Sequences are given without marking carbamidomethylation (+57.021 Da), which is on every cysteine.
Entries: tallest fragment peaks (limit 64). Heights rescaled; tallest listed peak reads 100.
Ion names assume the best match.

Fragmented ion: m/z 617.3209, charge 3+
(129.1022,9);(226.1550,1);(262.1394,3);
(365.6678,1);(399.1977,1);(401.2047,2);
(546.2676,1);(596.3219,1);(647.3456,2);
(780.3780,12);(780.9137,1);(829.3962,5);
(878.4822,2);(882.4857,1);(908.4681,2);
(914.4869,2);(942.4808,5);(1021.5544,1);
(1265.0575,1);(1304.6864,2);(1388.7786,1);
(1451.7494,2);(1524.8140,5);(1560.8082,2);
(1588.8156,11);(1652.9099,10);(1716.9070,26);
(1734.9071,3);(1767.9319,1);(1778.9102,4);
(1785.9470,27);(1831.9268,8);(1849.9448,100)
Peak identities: 262.1394: y(2), 399.1977: y(3), 546.2676: y(4), 780.3780: y(6), 908.4681: y(7), 1021.5544: y(8), 1778.9102: y(15), 365.6678: b(7)(2+), 829.3962: b(8), 942.4808: b(9), 1304.6864: b(12), 1451.7494: b(13), 1588.8156: b(14), 1716.9070: b(15), 878.4822: b(9)-CH4SO, 1524.8140: b(14)-CH4SO, 1652.9099: b(15)-CH4SO, 914.4869: a(9), 1560.8082: a(14), 1849.9448: prec
Proposed sequence: APSRNGM[+15.9949]VLKPHFHKD (confidence 99%)
Modified residues: oxidation on M7 | Precursor error: -0.5 ppm | Intensity explained: 77% | Backbone bonds with an ion: 9 of 15 | Protein match: Large ribosomal subunit protein eL13 (RPL13, P26373) | Taxon: Homo sapiens | Observed mass: 1848.941 Da

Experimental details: The analysed material came from Homo sapiens. The spectra come from peptides that were not subjected to protease digestion. Instrument for these spectra: Orbitrap Fusion Lumos.